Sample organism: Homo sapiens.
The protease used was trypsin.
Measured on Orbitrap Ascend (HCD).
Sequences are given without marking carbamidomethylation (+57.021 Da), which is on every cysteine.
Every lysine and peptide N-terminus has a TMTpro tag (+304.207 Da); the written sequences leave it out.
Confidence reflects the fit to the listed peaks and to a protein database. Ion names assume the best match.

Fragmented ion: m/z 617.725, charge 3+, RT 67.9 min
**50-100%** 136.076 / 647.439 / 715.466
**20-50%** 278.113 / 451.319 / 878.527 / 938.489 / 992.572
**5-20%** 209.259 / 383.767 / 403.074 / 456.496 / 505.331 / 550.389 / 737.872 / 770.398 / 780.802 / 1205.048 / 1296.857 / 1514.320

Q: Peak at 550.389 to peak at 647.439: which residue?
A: A gap of 97.050 fits proline (P), residue mass 97.053.

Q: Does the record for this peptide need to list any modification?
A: No, nothing to report.

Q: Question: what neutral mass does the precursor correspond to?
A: Taking the proton mass 1.00728 off the m/z and then multiplying by 3 gives 1850.153 Da.

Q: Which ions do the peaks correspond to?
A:
y1 451.319
y2 550.389
y3 647.439
b2 505.331
b4 715.466
b5 878.527
b6 992.572
YN internal 278.113
immonium Y 136.076

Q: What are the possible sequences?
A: LSPIYNLVPVK, confident